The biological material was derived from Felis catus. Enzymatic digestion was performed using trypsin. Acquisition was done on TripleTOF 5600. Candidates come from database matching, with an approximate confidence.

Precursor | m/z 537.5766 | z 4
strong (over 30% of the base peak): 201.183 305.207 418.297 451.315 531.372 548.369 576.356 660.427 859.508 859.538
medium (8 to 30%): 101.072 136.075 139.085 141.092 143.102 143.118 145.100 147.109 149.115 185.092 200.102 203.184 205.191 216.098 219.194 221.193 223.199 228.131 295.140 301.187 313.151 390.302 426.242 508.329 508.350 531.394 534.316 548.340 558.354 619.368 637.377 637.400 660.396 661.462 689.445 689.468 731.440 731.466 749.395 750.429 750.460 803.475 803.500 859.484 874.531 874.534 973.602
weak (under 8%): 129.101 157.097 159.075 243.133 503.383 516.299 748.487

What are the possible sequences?
  [iTRAQ8plex]-LLEAQIATGGIIDPK[iTRAQ8plex] | 99%

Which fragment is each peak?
[(451.315, "y1"), (548.369, "y2"), (418.297, "b1"), (531.372, "b2"), (660.427, "b3"), (731.466, "b4"), (859.508, "b5"), (390.302, "a1"), (503.383, "a2"), (216.098, "internal TGG"), (101.072, "imm. Q")]

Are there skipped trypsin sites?
No missed sites.

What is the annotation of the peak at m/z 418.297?
mz=418.297; ion=b1; description=the first residue (L), charge 1+